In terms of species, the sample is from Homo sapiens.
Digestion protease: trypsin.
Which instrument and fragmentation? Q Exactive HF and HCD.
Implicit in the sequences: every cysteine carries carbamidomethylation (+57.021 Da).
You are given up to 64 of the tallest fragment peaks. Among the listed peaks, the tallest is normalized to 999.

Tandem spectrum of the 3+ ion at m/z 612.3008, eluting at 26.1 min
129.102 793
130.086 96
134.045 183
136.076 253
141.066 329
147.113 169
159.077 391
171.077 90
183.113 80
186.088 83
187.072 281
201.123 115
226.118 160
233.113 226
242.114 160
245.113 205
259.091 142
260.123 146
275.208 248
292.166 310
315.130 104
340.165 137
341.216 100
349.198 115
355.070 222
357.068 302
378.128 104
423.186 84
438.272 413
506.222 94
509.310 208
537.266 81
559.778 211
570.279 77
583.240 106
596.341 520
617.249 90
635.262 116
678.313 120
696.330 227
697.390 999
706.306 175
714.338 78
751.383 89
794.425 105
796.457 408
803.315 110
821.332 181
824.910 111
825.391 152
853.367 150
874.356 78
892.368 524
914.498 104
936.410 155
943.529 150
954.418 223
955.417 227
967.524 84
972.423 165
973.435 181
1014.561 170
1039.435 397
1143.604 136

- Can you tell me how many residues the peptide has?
  Residue count: 16.

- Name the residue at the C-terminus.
  That is lysine (K).

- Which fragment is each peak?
  129.102 is y1-H2O, 130.086 is y1-NH3, 136.076 is imm. Y, 147.113 is y1, 159.077 is a2, 183.113 is int VT-H2O, 187.072 is b2, 201.123 is int VT, 242.114 is int TSA-H2O, 260.123 is int TSA, 275.208 is y2, 292.166 is int YK, 349.198 is y6(2+), 378.128 is int FDD, 423.186 is int TSAY, 438.272 is y3, 506.222 is int FDDK, 509.310 is y4, 596.341 is y5, 697.390 is y6, 751.383 is y13(2+), 796.457 is y7, 803.315 is b7-H2O, 821.332 is b7, 824.910 is y14(2+), 874.356 is b8-H2O, 892.368 is b8, 943.529 is y8, 1014.561 is y9, 1039.435 is b9, 1143.604 is y10

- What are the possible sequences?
  #1 GEFDDKEAFVTSAYKK | 0.99

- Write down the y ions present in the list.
  y1, y2, y3, y4, y5, y6, y7, y8, y9, y10, y13 and y14.

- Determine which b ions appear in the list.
  b2, b7, b8 and b9.

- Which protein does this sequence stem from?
  Nuclear speckle splicing regulatory protein 1 (NSRP1, Q9H0G5), residues 135 to 150.

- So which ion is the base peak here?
  The ion y6 accounts for m/z 697.390: the last 6 residues (TSAYKK), charge 1+.